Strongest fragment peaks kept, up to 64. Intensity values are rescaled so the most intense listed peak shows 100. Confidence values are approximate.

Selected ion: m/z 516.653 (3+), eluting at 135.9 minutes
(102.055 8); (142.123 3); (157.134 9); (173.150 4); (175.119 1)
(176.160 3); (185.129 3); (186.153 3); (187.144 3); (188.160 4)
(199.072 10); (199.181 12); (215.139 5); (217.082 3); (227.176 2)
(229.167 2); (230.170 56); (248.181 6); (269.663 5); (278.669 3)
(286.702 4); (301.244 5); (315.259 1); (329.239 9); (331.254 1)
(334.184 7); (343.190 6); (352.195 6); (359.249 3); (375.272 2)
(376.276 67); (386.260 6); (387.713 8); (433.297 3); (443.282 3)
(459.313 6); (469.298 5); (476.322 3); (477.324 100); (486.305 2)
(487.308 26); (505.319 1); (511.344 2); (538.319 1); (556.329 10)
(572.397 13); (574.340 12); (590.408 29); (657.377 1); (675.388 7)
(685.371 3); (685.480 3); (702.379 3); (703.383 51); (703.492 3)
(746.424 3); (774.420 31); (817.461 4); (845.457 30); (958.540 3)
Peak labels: y1 +K(+229.16) (376.28), y2 +T (477.32), y3 +L (590.41), y4 +L (703.49), b1 +(+229.16)-V (329.24), b2 +G (386.26), b3 +T (487.31), b4 +S (574.34), b5 +E (703.38), b6 +A (774.42), b7 +A (845.46), b8 +L (958.54), y1-NH3 (359.25), y3-H2O (572.40), y3-H2O^2 (286.70), y4-H2O (685.48), b3-H2O (469.30), b4-H2O (556.33), b5-H2O (685.37), a1 (301.24), a3 (459.31), a5 (675.39), a6 (746.42), a7 (817.46), internal AL-CO (157.13), internal AL (185.13), internal LT-CO (187.14), internal SE-H2O (199.07), internal LL-CO (199.18), internal LT (215.14), internal SE (217.08), internal LL (227.18), immonium E (102.06), cleaved tag (230.17)
Proposed sequence: (+229.16)-VGTSEAALLTK(+229.16)
Conf.: 0.99
Could also be: none found
PTMs: a TMT 6/10/11-plex tag on the N-terminus and a TMT 6/10/11-plex tag on K11; Elemental formula: C63[13C]8H124N14[15N]2O21; Theoretical neutral mass: 1546.9336 Da; Intensity explained: 87%; Source protein: 60S acidic ribosomal protein P0 (EMIHUDRAFT_456254, R1D864); Precursor neutral mass: 1546.937 Da

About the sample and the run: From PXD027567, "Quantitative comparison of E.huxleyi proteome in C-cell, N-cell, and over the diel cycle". The sample material stems from Emiliania huxleyi. Enzymatic digestion was performed using trypsin. These are HCD spectra acquired on Q Exactive HF.